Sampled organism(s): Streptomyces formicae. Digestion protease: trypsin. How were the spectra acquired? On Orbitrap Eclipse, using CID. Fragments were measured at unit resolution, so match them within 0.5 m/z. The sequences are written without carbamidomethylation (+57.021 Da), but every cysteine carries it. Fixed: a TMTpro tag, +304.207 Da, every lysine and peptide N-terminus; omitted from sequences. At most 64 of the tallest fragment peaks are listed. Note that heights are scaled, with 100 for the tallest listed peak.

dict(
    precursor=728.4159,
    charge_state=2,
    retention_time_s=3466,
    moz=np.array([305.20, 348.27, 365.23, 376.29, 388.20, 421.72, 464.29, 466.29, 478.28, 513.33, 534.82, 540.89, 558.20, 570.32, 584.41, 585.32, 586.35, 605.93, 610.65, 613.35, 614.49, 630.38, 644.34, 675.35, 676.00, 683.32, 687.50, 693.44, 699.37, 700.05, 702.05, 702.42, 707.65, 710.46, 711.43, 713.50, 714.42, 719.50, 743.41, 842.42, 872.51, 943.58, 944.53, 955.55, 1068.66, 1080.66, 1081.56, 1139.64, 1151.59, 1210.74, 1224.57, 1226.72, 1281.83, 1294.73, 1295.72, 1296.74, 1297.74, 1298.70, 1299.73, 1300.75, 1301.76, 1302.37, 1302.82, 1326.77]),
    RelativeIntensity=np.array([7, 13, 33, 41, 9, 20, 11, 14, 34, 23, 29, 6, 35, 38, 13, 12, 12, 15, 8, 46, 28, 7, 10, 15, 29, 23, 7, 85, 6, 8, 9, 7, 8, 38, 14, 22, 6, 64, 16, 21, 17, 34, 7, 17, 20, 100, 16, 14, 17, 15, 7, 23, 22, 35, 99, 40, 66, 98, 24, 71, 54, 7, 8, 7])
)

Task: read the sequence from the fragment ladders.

Since the precursor at m/z 728.4159 has charge 2+, its neutral mass is 1454.817 Da.

y-ion ladder, read starting at the C-terminus, from H2O plus a proton (19.018):
y? 388.20: +369.18 = an open gap
y? 614.49: +226.29 = a gap that fits E + P, or L/I + L/I (order open)
y? 743.41: +128.92 = E
y? 872.51: +129.10 = E
y? 943.58: +71.07 = A
y? 1080.66: +137.08 = H
What remains between the final y ion and the whole peptide (MH+)? 375.16 = A with the terminal +304.21

We read the b series from the N-terminus, starting from a proton (1.007):
b1 376.29: +375.28 = A with the terminal +304.21
b2 513.33: +137.04 = H
b3 584.41: +71.08 = A
b4 713.50: +129.09 = E
b5 842.42: +128.92 = E
b6 955.55: +113.13 = L/I
b7 1068.66: +113.11 = L/I
b8 1139.64: +70.98 = A
b9 1210.74: +71.10 = A
b10 1281.83: +71.09 = A
Gap from the last b ion to MH+ - H2O: 155.98 = R

The match is AHAEELLAAAR (calculated mass 1454.817 Da). The mass differences alone cannot distinguish L from I.

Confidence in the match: 99%
Peak annotations:
y4+: 388.20
y6+: 614.49
y7+: 743.41
y8+: 872.51
y9+: 943.58
y10+: 1080.66
y10++: 540.89
b1+: 376.29
b2+: 513.33
b3+: 584.41
b4+: 713.50
b5+: 842.42
b6+: 955.55
b6++: 478.28
b7+: 1068.66
b7++: 534.82
b8+: 1139.64
b9+: 1210.74
b9++: 605.93
b10+: 1281.83
a1+: 348.27
prec-H2O++: 719.50
b4+ isotope: 714.42
y9+ isotope: 944.53
y10+ isotope: 1081.56